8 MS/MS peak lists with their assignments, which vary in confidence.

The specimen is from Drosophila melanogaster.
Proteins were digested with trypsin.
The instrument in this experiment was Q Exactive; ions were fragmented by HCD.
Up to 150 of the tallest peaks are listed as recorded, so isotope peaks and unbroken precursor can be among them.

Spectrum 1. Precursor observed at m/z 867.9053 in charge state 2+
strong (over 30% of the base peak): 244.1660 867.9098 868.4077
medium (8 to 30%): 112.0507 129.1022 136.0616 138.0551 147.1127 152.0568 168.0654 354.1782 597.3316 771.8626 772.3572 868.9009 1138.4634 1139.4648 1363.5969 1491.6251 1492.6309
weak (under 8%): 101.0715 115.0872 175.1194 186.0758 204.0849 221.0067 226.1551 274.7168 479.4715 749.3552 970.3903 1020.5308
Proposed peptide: [Gln->pyro-Glu]-QENEENRSPAPQQPK (90%)
Source protein: GH15225p (Ulp1, Q9VWK5)
Neutral mass: 1733.796 Da
Order taken from the database: Q1-S8, P9-A10, P11-Q12
Explained peaks: 147.1127 (y1); 244.1660 (y2); 597.3316 (y5); 970.3903 (b8); 1138.4634 (b10); 1363.5969 (b12); 1491.6251 (b13); 129.1022 (y1-H2O); 226.1551 (y2-H2O); 867.9098 (parent 2+); 354.1782 (PQQ internal); 101.0715 (immonium Q); 868.4077 (parent 2+ iso1); 1139.4648 (b10 iso1); 1492.6309 (b13 iso1)

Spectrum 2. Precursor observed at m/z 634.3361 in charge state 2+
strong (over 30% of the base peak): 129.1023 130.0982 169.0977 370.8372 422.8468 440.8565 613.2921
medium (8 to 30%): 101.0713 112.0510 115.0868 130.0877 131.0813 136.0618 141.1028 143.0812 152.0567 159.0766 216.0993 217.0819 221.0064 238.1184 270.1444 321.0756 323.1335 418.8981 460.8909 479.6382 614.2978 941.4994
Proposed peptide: no reliable match
Neutral mass: 1266.658 Da

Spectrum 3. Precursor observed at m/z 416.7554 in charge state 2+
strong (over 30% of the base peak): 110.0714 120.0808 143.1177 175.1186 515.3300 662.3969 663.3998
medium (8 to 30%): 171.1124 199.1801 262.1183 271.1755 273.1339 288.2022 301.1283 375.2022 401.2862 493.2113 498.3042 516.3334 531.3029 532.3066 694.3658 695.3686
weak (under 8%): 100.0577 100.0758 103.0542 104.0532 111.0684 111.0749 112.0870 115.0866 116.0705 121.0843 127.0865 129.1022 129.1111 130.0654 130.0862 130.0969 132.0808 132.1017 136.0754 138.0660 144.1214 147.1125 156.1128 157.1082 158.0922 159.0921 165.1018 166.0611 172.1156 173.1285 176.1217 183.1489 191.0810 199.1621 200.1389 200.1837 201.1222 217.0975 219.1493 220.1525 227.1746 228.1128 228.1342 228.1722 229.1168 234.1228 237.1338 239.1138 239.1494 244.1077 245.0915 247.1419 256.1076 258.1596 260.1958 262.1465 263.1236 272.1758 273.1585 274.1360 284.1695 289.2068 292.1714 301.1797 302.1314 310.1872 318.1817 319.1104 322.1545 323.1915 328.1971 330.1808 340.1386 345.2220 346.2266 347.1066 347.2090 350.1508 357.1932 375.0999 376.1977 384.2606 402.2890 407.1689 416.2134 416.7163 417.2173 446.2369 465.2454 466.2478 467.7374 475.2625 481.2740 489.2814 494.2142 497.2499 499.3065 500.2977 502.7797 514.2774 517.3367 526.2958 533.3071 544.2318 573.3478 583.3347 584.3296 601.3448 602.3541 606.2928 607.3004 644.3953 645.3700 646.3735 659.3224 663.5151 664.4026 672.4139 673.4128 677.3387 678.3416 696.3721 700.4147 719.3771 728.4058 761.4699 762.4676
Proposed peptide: AVFNILR (95%)
Neutral mass: 831.496 Da
Order taken from the database: none
Explained peaks: 175.1186 (y1); 288.2022 (y2); 401.2862 (y3); 515.3300 (y4); 662.3969 (y5); 761.4699 (y6); 171.1124 (b2); 318.1817 (b3); 157.1082 (y1-H2O); 158.0922 (y1-NH3); 271.1755 (y2-NH3); 384.2606 (y3-NH3); 498.3042 (y4-NH3); 645.3700 (y5-NH3); 323.1915 (y5-NH3 2+); 143.1177 (a2); 199.1801 (IL-CO internal); 200.1389 (NI-CO internal); 219.1493 (VF-CO internal); 227.1746 (IL internal); 228.1342 (NI internal); 234.1228 (FN-CO internal); 247.1419 (VF internal); 262.1183 (FN internal); 375.2022 (FNI internal); 112.0870 (immonium R-NH3); 120.0808 (immonium F); 121.0843 (immonium F iso1); 144.1214 (a2 iso1); 172.1156 (b2 iso1); 176.1217 (y1 iso1); 200.1837 (IL-CO internal iso1); 220.1525 (VF-CO internal iso1); 263.1236 (FN internal iso1); 272.1758 (y2-NH3 iso1); 289.2068 (y2 iso1); 402.2890 (y3 iso1); 499.3065 (y4-NH3 iso1); 516.3334 (y4 iso1); 517.3367 (y4 iso2); 646.3735 (y5-NH3 iso1); 663.3998 (y5 iso1); 664.4026 (y5 iso2); 762.4676 (y6 iso1)

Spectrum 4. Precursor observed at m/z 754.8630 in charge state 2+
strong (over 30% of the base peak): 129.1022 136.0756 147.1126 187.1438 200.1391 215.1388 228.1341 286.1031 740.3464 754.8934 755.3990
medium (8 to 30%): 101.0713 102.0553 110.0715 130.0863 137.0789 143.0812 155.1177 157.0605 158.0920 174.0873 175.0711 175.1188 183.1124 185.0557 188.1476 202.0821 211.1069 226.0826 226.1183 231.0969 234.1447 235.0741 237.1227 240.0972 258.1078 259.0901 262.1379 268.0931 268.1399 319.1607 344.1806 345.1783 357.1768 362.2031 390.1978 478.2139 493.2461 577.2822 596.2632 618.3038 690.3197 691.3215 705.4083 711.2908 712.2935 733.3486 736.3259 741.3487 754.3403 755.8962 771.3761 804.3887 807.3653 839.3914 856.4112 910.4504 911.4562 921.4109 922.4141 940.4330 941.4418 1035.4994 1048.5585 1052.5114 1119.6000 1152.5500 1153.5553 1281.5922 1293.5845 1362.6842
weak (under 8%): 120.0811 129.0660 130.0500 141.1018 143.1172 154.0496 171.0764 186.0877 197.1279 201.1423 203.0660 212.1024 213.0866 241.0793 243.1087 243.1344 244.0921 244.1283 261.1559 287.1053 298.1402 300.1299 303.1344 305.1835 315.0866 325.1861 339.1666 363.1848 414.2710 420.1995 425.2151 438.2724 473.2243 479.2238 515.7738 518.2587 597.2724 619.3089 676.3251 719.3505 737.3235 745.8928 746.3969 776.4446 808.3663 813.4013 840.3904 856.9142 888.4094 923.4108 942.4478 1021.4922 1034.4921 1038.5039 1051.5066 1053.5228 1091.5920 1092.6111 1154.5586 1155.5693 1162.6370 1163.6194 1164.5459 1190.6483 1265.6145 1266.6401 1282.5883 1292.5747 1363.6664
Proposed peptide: none found
Neutral mass: 1507.711 Da

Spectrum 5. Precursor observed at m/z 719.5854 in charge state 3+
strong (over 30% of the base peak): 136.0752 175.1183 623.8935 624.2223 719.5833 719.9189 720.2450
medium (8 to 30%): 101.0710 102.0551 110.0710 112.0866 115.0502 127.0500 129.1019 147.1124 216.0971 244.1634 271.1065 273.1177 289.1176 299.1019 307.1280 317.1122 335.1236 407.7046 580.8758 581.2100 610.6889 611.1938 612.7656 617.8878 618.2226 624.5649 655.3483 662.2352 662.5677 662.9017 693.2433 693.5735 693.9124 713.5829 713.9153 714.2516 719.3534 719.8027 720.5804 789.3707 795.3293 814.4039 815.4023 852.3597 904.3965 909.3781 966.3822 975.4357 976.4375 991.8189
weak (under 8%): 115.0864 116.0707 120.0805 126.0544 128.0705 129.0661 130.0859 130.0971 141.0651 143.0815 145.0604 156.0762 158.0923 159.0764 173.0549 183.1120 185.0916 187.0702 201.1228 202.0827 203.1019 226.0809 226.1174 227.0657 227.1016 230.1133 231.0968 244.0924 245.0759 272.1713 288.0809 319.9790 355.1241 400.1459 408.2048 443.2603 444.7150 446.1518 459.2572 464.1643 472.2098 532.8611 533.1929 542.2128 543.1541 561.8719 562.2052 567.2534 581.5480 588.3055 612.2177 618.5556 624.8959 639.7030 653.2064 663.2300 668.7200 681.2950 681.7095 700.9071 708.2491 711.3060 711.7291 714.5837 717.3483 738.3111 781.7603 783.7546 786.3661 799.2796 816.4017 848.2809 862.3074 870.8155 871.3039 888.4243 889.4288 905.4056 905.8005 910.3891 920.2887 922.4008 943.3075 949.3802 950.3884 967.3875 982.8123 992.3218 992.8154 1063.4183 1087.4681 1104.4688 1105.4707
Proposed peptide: not identified
Neutral mass: 2155.734 Da

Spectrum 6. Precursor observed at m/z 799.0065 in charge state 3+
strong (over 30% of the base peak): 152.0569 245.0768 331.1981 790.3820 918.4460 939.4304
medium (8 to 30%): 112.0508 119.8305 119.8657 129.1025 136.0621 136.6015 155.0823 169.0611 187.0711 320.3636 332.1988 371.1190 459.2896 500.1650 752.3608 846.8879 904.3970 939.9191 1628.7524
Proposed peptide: EGSDEADSTGEAEQAQSDEKPSK (90%)
Source protein: Nuclear autoantigenic sperm protein homolog (Nasp, Q9I7K6)
Neutral mass: 2393.998 Da
Order taken from the database: E1-G2, S3-E5, A6-T9, G10-A15, S17-E19, P21-K23
Explained peaks: 331.1981 (y3); 459.2896 (y4); 790.3820 (y7); 918.4460 (y8); 752.3608 (y14 2+); 939.4304 (y18 2+); 187.0711 (b2); 129.1025 (y1-H2O); 169.0611 (b2-H2O); 371.1190 (b4-H2O); 500.1650 (b5-H2O); 245.0768 (DE internal); 332.1988 (y3 iso1)

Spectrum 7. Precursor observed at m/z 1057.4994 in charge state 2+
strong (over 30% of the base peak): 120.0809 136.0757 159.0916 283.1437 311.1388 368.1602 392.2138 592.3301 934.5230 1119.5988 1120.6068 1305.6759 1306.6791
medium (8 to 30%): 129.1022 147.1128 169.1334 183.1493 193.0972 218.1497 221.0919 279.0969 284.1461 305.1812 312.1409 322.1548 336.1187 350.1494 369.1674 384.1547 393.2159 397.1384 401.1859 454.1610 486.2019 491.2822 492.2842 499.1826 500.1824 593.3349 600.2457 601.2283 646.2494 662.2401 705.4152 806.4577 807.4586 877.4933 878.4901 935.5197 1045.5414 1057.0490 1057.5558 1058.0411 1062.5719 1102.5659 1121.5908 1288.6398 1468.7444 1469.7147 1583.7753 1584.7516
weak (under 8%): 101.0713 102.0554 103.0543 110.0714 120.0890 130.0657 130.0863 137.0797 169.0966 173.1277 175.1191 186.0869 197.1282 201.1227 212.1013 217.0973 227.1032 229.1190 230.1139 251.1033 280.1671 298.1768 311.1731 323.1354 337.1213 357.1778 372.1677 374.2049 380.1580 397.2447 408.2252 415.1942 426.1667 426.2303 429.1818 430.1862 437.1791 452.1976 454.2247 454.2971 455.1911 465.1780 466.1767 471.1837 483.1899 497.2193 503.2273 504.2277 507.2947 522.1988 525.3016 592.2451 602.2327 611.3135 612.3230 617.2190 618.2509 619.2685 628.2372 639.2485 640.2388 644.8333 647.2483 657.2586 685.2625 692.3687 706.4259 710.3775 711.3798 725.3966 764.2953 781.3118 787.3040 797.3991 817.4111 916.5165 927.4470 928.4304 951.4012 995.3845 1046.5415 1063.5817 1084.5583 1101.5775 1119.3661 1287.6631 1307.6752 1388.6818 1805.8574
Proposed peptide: not identified
Neutral mass: 2112.984 Da

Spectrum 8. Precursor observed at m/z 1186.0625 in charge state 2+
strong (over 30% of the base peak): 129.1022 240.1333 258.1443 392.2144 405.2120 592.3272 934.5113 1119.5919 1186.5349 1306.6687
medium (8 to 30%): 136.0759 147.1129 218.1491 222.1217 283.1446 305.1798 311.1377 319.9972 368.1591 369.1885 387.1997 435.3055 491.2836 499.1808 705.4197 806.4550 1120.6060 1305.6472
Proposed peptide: no peptide assigned
Neutral mass: 2370.110 Da